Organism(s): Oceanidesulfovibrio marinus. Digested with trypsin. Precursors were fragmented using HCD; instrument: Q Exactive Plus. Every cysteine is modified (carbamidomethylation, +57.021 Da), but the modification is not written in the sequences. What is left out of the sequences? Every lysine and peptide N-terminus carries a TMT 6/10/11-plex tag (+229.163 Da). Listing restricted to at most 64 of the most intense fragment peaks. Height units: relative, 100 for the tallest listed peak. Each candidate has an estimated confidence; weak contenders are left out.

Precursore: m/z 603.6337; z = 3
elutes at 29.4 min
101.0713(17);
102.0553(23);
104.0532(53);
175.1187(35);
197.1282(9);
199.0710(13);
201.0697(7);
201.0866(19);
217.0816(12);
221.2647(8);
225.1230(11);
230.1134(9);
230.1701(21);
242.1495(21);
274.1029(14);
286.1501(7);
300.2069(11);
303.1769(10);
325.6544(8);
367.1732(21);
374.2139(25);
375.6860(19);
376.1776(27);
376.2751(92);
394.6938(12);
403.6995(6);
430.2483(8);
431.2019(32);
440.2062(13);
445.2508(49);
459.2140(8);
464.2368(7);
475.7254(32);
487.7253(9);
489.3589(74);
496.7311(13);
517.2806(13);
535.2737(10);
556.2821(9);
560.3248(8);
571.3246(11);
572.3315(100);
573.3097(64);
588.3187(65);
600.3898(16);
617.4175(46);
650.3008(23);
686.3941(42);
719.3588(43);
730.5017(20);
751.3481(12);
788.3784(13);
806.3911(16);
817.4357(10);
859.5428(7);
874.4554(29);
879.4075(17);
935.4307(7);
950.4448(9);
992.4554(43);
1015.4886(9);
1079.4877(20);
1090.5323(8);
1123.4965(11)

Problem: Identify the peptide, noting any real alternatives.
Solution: AESAMSEGMLQAAQR
Estimated confidence: confident, 99%
Alternatives: -

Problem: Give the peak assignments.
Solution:
* 588.3187 = b4+
* 573.3097 = y5+
* 104.0532 = Imm-M
* 445.2508 = y4+
* 719.3588 = b5+
* 992.4554 = b8+
* 686.3941 = y6+
* 175.1187 = y1+
* 874.4554 = y8+
* 374.2139 = y3+
* 102.0553 = Imm-E
* 230.1701 = whole tag
* 101.0713 = Imm-Q
* 806.3911 = b6+
* 274.1029 = internal SEG
* 517.2806 = b3+
* 788.3784 = b6-H2O+
* 1123.4965 = b9+
* 303.1769 = y2+
* 817.4357 = y7+
* 556.2821 = y5-NH3+
* 1090.5323 = y10+
* 560.3248 = a4+
* 430.2483 = b2+
* 286.1501 = y2-NH3+
* 935.4307 = b7+

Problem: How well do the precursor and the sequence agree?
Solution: Calculated m/z 603.6326 implies an error of +1.8 ppm.